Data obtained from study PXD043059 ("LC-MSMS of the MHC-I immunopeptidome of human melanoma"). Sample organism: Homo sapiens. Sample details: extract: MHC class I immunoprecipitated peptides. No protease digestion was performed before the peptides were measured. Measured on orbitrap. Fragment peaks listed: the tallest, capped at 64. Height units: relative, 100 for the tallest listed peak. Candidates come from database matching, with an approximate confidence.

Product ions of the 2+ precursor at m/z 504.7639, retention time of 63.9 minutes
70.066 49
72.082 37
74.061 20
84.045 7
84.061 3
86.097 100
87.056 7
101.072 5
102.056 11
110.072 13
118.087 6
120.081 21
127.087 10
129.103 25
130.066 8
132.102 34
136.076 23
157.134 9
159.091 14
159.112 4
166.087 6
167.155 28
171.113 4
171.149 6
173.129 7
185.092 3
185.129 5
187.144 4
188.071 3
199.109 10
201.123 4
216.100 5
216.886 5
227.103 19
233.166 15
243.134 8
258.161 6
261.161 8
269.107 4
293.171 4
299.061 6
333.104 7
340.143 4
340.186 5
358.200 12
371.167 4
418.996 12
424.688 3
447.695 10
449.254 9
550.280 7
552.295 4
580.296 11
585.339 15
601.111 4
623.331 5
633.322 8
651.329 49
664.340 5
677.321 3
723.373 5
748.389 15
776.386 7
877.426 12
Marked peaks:
132.102: y(1)
358.200: y(3)
199.109: b(2)
449.254: b(4)
580.296: b(5)
651.329: b(6)
748.389: b(7)
877.426: b(8)
243.134: y(2)-H2O
340.186: y(3)-H2O
633.322: b(6)-H2O
74.061: a(1)
171.113: a(2)
227.103: internal PE
269.107: internal HM
340.143: internal HMA
550.280: internal PIHMA
70.066: imm. P
84.045: imm. E-H2O
86.097: imm. L/I
102.056: imm. E
110.072: imm. H
Peptide call: TPIHMAPEL, probability 98%
Mods: none | Monoisotopic mass: 1007.5110 Da | Precursor mass error: +2.2 ppm | Explained intensity: 53% | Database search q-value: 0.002 | Protein match: Dual serine/threonine and tyrosine protein kinase (DSTYK, Q6XUX3) | Protein positions: 812-820 | Protein's organism: Homo sapiens | Order not shown by the fragments: T1-P2, I3-H4